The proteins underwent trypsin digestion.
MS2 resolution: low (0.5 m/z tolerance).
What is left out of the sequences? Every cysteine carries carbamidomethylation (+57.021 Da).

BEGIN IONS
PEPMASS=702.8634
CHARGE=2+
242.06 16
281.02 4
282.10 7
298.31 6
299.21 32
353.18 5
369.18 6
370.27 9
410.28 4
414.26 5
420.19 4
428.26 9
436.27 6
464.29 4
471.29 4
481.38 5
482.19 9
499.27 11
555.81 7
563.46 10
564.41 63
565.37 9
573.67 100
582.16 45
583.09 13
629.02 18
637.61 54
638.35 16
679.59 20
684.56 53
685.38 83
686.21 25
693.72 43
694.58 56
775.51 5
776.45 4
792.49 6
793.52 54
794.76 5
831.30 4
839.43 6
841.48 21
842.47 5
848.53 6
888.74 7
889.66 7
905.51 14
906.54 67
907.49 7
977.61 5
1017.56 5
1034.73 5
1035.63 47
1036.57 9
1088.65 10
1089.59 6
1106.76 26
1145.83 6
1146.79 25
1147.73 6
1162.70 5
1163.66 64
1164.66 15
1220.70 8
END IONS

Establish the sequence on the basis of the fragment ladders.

Charge 2+ and m/z 702.8634 put the neutral mass of the precursor at 1403.712 Da.

y ladder as read from the C-terminus, with water plus a proton (19.018) as the base:
y ion 299.21: +280.19 = residues left unassigned
y ion 428.26: +129.05 = E
y ion 564.41: +136.15 = residues left unassigned
y ion 679.59: +115.18 = D
y ion 793.52: +113.93 = N
y ion 906.54: +113.02 = L/I
y ion 1035.63: +129.09 = E
y ion 1163.66: +128.03 = K/Q
From the last y ion to the whole peptide (MH+): 241.06 = a gap that may be K/Q + L/I (this step gives no order)

b-ion ladder, read starting at the N-terminus, from a single proton (1.007):
b ion 370.27: +369.26 = residues left unassigned
b ion 499.27: +129.00 = E
b ion 841.48: +342.21 = a gap that may be R + W (this step gives no order)
b ion 977.61: +136.13 = residues left unassigned
b ion 1106.76: +129.15 = E
b ion 1220.70: +113.94 = N
From the last b ion to the whole peptide (MH+, less water): 166.01 = residues left unassigned

These steps get as far as <241.06>(K/Q)ELND<136.13>EN<166.01>, leaving the gaps open. Leu and Ile weigh the same, so both are written L.

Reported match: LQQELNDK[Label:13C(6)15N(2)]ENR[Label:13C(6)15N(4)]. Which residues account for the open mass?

LQ accounts for the 241.06 gap (calc. 241.143).
K[Label:13C(6)15N(2)] accounts for the 136.13 gap (calc. 136.109).
R[Label:13C(6)15N(4)] accounts for the 166.01 gap (calc. 166.109).
Peptide mass: 1403.712 Da (calculated).

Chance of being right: 0.99
Fragment ions: 299.21 -> y2, 428.26 -> y3, 564.41 -> y4, 679.59 -> y5, 793.52 -> y6, 906.54 -> y7, 1035.63 -> y8, 1163.66 -> y9, 370.27 -> b3, 499.27 -> b4, 841.48 -> b7, 977.61 -> b8, 1106.76 -> b9, 1220.70 -> b10, 410.28 -> y3-H2O, 775.51 -> y6-H2O, 1017.56 -> y8-H2O, 353.18 -> b3-NH3, 481.38 -> b4-H2O, 482.19 -> b4-NH3, 1088.65 -> b9-H2O, 471.29 -> a4, 693.72 -> prec-H2O++, 565.37 -> y4 isotope, 842.47 -> b7 isotope, 907.49 -> y7 isotope, 1036.57 -> y8 isotope, 1164.66 -> y9 isotope